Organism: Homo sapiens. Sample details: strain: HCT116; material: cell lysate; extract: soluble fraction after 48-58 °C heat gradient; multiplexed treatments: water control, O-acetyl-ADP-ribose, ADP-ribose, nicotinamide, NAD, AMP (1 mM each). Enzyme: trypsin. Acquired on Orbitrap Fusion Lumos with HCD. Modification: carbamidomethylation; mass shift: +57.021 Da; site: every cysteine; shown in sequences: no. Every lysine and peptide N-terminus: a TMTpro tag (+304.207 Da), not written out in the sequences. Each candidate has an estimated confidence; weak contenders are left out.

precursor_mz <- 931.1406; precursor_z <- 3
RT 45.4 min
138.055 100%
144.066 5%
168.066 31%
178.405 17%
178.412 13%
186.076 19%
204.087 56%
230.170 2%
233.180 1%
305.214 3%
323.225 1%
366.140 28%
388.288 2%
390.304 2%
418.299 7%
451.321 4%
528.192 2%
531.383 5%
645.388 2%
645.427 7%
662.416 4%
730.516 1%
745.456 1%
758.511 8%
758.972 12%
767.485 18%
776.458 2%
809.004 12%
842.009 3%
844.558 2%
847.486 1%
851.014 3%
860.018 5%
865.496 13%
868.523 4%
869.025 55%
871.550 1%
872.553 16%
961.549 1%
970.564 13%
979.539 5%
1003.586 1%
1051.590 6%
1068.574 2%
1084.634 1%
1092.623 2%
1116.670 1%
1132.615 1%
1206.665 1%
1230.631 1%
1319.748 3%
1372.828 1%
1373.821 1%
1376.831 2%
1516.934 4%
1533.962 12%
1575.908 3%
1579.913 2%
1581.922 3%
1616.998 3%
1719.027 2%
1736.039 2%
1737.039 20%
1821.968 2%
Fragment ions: 138.055 [HexNAc fragment oxonium] | 144.066 [HexNAc fragment oxonium] | 168.066 [HexNAc-2H2O oxonium] | 186.076 [HexNAc-H2O oxonium] | 204.087 [HexNAc oxonium] | 305.214 [cleaved tag] | 366.140 [HexHexNAc oxonium] | 390.304 [a1] | 418.299 [b1] | 451.321 [y1] | 528.192 [Hex2HexNAc oxonium] | 531.383 [b2] | 645.388 [y3-NH3] | 645.427 [b3] | 662.416 [y3] | 730.516 [a4] | 758.511 [b4] | 767.485 [Y0++] | 776.458 [y4] | 844.558 [a5] | 869.025 [Y1++] | 872.553 [b5] | 970.564 [Y2++] | 1003.586 [y6] | 1051.590 [Y3++] | 1116.670 [y7] | 1132.615 [Y4++] | 1533.962 [Y0] | 1737.039 [Y1]
Top candidate: LLNINPN[Glycan:HexNAc3Hex4]K (90%)
PTMs: an N-glycan of composition HexNAc3Hex4 on N7
Monoisotopic mass: 2790.4030 Da
Mass error: -1.1 ppm
Bonds covered: 6 of 7
Source protein: Lysosome-associated membrane glycoprotein 1 (LAMP1, P11279)
Residues: 255-262
Neutral mass: 2790.400 Da
Order not fixed by the main ion series: P6-N7